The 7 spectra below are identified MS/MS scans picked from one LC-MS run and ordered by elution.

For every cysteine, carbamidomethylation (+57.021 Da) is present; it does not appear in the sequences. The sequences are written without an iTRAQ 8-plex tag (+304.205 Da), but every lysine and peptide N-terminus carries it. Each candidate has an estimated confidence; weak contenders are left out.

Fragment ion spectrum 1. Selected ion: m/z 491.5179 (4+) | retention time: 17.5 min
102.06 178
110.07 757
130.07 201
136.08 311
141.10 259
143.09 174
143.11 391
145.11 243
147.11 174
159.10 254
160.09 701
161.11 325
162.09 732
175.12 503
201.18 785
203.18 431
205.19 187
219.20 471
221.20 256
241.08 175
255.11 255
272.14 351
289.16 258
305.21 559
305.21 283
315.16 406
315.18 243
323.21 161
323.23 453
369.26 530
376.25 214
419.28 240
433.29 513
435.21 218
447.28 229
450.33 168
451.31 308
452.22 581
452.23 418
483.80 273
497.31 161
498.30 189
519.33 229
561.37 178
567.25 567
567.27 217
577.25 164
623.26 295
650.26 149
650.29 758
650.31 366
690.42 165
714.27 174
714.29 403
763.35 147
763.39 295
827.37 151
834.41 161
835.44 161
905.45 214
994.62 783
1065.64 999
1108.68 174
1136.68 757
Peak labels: 175.12 = y1 +R, 289.16 = y2 +N, 452.23 = y3 +Y, 567.25 = y4 +D, 714.29 = y5 +M(ox), 827.37 = y6 +I, 369.26 = b1^2+ +K, 433.29 = b2^2+ +Q, 994.62 = b3 +E, 1065.64 = b4 +A, 1136.68 = b5 +A, 272.14 = y2-17, 650.29 = y5-64, 834.41 = y7-64, 905.45 = y8-64, 102.06 = imm E, 136.08 = imm Y, 305.21 = intact tag
Proposed peptides:
1. KQEAAIM(ox)DYNR (0.99)
Chemical formula: C70[13C]14H139N23[15N]2O26S; Measured neutral mass: 1962.042 Da

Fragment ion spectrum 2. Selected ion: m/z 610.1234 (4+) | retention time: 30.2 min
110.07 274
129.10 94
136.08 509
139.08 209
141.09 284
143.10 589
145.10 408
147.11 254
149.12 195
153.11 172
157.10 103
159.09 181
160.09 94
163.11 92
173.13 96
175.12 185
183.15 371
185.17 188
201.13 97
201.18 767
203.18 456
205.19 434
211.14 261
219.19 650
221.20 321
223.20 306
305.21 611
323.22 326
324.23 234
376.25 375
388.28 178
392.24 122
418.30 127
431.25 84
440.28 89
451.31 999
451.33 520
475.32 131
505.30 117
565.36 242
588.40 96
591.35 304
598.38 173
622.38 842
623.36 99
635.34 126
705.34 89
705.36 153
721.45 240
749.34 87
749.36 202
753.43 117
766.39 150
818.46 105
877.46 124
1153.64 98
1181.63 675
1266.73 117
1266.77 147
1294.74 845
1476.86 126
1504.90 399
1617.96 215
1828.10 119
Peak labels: 451.31 = y1 +K, 565.36 = y2 +N, 622.38 = y3 +G, 721.45 = y4 +V, 376.25 = b1 +A, 505.30 = b2 +E, 749.36 = b4 +ED, 591.35 = b5^2+ +K, 1294.74 = b6 +I, 1504.90 = b8 +PL, 1617.96 = b9 +L, 324.23 = int(IPL), 305.21 = intact tag
Proposed peptides:
1. AEEDKIPLLVVGNK (0.99)
Chemical formula: C89[13C]21H189N26[15N]3O31; Measured neutral mass: 2436.464 Da

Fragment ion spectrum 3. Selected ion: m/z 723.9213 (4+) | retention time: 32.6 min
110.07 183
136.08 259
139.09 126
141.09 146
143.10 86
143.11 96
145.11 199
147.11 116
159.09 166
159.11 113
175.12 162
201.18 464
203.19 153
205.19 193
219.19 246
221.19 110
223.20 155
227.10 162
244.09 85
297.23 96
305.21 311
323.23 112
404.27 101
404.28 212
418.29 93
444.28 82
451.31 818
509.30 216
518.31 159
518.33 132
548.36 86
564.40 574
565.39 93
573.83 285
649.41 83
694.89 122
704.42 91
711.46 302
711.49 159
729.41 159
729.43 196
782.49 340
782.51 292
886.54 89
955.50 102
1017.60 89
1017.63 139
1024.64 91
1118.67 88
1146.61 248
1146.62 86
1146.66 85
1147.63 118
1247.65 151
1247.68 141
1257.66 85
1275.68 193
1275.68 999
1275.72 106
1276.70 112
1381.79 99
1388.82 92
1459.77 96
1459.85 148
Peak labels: 451.31 = y1 +K, 404.28 = b1 +V, 518.33 = b2 +N, 729.41 = b4 +PN, 955.50 = b6 +PE, 1381.79 = b10, 305.21 = intact tag
Proposed peptides:
1. VNPNPELLSLLQNSEGKK (0.90)
Chemical formula: C107[13C]21H218N33[15N]3O38; Measured neutral mass: 2891.656 Da

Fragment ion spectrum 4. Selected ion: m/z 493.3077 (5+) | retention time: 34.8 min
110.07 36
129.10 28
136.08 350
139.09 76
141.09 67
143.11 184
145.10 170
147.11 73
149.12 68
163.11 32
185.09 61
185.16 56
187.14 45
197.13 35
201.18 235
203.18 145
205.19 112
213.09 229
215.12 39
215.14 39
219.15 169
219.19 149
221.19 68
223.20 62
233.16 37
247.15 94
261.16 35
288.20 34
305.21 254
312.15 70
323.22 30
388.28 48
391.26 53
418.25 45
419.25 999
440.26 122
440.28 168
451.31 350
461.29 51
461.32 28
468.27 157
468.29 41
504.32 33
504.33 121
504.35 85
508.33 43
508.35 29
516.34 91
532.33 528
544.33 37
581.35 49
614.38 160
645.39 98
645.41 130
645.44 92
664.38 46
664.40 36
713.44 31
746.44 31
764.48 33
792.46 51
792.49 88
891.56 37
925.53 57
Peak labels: 451.31 = y1 +K, 614.38 = y2 +Y, 713.44 = y3 +V, 925.53 = y5 +PD, 419.25 = b1 +N, 532.33 = b2 +I, 645.41 = b3 +L, 792.49 = b4 +F, 891.56 = b5 +V, 391.26 = a1, 504.35 = a2, 312.15 = int(PDV), 136.08 = imm Y, 305.21 = intact tag
Proposed peptides:
1. NILFVITKPDVYK (0.99)
Chemical formula: C96[13C]21H192N25[15N]3O28; Measured neutral mass: 2461.502 Da

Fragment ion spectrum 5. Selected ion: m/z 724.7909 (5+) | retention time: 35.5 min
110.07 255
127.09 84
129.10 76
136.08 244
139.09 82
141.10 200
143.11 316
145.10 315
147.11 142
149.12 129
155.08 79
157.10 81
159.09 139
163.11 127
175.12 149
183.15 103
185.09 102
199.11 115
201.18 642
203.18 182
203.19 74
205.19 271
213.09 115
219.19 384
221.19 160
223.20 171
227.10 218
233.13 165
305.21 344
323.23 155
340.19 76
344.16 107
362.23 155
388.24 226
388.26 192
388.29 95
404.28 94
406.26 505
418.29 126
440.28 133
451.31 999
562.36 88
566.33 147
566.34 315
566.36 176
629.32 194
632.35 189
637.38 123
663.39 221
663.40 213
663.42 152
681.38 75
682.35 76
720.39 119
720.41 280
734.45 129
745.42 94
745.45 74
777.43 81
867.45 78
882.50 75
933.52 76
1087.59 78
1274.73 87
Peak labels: 451.31 = y1 +K, 566.34 = y2 +D, 663.40 = y3 +P, 720.41 = y4 +G, 406.26 = b1 +T, 632.35 = b3 +PE, 745.45 = b4 +L, 1087.59 = b7 +NLD, 340.19 = int(PEL), 110.07 = imm H, 136.08 = imm Y, 305.21 = intact tag
Proposed peptides:
1. TPELNLDQFHDKTPYTIMFGPDK (0.90)
Chemical formula: C144[13C]21H255N38[15N]3O47S; Measured neutral mass: 3618.918 Da

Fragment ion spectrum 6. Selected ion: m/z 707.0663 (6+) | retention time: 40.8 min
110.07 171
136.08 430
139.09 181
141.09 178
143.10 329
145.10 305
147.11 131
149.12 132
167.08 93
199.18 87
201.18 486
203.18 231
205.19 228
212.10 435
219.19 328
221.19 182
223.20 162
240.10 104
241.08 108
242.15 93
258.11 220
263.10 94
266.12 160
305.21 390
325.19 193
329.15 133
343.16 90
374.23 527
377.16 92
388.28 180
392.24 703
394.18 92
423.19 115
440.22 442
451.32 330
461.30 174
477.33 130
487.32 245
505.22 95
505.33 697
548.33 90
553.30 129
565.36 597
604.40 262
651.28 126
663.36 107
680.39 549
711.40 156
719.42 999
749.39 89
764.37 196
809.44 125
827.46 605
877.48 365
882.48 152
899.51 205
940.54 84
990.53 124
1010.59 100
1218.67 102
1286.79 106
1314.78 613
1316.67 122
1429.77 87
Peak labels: 451.32 = y1 +K, 565.36 = y2 +N, 680.39 = y3 +D, 827.46 = y4 +F, 940.54 = y5 +I, 392.24 = b1 +S, 505.33 = b2 +I, 604.40 = b3 +V, 719.42 = b4 +D, 882.48 = b5 +Y, 1314.78 = b6 +K, 877.48 = b10^2+, 548.33 = y2-17, 663.36 = y3-17, 809.44 = y4-18, 487.32 = b2-18, 477.33 = a2, 1286.79 = a6, 212.10 = int(PN), 240.10 = int(EQ-18), 258.11 = int(EQ), 263.10 = int(FD), 266.12 = int(QH), 325.19 = int(PNL), 329.15 = int(QEA), 343.16 = int(NLD), 394.18 = int(QQH), 440.22 = int(PNLD), 553.30 = int(PNLDL), 711.40 = int(DYK), 110.07 = imm H, 136.08 = imm Y, 305.21 = intact tag
Proposed peptides:
1. SIVDYKPNLDLLEQQHQLIQEALIFDNK (0.90)
Chemical formula: C171[13C]21H310N47[15N]3O56; Measured neutral mass: 4236.354 Da

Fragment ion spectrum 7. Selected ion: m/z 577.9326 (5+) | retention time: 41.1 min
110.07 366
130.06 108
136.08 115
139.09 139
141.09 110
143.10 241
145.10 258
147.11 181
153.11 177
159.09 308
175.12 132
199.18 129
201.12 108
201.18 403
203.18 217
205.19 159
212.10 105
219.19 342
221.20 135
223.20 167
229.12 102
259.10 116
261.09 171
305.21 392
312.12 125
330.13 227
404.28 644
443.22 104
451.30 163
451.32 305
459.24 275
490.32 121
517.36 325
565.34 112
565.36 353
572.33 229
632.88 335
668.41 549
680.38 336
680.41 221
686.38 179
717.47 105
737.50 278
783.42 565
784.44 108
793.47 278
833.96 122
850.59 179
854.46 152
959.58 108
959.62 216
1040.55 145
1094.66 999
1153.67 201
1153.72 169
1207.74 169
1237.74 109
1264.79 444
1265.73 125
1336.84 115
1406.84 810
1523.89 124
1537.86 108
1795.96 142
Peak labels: 451.32 = y1 +K, 565.36 = y2 +N, 680.38 = y3 +D, 793.47 = y4 +L, 737.50 = b1 +K, 850.59 = b2 +I, 490.32 = b3^2+ +E, 1094.66 = b4 +D, 1207.74 = b5 +L, 1264.79 = b6 +G, 632.88 = b6^2+, 668.41 = b7^2+ +A, 1406.84 = b8 +A, 1537.86 = b9 +M, 833.96 = b10^2+ +E, 1795.96 = b11 +E, 305.21 = intact tag
Proposed peptides:
1. KIEDLGAAMEEALILDNK (0.99)
Chemical formula: C106[13C]21H217N30[15N]3O39S; Measured neutral mass: 2884.627 Da

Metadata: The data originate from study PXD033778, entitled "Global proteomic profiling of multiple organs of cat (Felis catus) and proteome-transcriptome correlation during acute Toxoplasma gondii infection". The sample was obtained from Felis catus. Conditions of this sample: time: 7 days post-infection. Protease: trypsin. Instrument | TripleTOF 5600.